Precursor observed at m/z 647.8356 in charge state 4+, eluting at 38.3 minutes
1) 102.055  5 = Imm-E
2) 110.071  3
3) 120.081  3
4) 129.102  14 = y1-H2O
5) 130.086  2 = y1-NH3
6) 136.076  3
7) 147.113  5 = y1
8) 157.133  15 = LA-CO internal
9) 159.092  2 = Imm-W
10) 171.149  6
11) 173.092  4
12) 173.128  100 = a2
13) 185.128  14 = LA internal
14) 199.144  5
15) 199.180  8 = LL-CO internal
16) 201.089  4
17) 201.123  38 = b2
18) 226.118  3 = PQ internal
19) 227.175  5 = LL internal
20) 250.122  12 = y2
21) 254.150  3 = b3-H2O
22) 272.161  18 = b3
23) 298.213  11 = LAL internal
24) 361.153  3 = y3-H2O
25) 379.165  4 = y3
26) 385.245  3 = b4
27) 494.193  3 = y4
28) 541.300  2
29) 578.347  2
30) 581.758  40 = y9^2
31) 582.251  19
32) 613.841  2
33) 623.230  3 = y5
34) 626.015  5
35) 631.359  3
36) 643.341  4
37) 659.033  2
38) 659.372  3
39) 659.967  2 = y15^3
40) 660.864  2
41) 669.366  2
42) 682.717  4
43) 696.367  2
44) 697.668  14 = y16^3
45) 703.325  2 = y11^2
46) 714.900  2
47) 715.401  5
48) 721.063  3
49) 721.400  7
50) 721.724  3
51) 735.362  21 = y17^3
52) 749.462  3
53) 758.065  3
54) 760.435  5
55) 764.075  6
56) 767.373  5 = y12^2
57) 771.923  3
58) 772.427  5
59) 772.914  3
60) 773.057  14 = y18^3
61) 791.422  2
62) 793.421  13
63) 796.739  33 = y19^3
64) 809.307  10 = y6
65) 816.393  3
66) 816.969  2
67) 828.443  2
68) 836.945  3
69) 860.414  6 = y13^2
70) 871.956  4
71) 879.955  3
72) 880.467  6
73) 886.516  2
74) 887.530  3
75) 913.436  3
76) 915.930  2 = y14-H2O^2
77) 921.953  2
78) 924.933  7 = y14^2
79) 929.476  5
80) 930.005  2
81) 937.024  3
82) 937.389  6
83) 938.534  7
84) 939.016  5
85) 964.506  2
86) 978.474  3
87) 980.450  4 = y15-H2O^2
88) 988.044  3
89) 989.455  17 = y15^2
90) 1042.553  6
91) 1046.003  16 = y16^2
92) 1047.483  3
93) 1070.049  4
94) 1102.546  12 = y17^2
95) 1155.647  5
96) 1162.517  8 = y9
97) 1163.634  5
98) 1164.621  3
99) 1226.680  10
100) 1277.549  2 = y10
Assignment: SLALLLEEWKKDPQKWEDECK
Probability: 99%
Mods: none
Chemical formula: C117H182N28O36S
Calculated mass: 2587.2992 Da
Explained intensity: 66%
Cleavages seen: 17 of 20
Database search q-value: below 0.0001
Protein match: HEAT repeat domain-containing protein (Amuc_0420, B2UNE6)
Residues: 407-427
Protein's organism: Akkermansia muciniphila
Observed mass: 2587.313 Da
Stretches of unproven order: S1-L2, P13-K15

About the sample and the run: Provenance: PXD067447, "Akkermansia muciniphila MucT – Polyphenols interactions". The sample comes from Akkermansia muciniphila ATCC BAA-835. Experimental condition: strain: MucT (ATCC BAA-835); material: cells; medium: basal medium; treatment: vehicle control; time: 12 h. Protein digestion was performed with trypsin. Tandem mass spectra were obtained on Orbitrap Exploris 480 by means of HCD fragmentation.